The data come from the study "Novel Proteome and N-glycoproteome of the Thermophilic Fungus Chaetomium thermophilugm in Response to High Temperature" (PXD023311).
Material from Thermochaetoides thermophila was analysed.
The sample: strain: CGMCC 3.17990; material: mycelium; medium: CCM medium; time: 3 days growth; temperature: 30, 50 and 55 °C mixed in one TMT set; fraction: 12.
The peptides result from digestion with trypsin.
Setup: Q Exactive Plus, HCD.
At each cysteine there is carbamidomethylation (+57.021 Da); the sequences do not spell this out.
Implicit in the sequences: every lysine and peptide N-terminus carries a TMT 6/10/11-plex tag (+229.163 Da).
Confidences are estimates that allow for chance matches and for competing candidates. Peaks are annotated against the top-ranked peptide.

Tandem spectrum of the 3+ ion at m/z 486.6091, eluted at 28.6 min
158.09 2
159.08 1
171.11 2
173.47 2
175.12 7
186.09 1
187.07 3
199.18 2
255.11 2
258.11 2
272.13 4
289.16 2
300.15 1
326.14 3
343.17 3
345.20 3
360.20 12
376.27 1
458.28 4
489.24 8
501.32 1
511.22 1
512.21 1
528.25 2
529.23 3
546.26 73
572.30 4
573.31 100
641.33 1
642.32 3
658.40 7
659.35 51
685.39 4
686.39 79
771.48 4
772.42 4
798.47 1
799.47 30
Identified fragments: y1 +R = 175.12; y2 +N = 289.16; y3 +A = 360.20; y4 +E = 489.24; y5 +G = 546.26; y6 +L = 659.35; y7 +I = 772.42; b1 +D = 345.20; b2 +L = 458.28; b3 +D = 573.31; b4 +I = 686.39; b5 +I = 799.47; y1-NH3 = 158.09; y2-NH3 = 272.13; y3-NH3 = 343.17; y5-H2O = 528.25; y5-NH3 = 529.23; y6-H2O = 641.33; y6-NH3 = 642.32; a4 = 658.40; a5 = 771.48; int(GE-CO) = 159.08; int(LG) = 171.11; int(AN) = 186.09; int(GE) = 187.07; int(GEA) = 258.11; int(LGE) = 300.15
Best candidate: DLDIILGEANR
Estimated probability: 99%
Molecular formula: C60[13C]4H109N16[15N]O21
Explained intensity: 95%
Bonds covered: 10 of 10
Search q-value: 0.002
Protein: DM2 domain-containing protein (CTHT_0007300, G0RYN3)
Position in protein: 474-484
Organism: Chaetomium thermophilum
Measured neutral mass: 1456.805 Da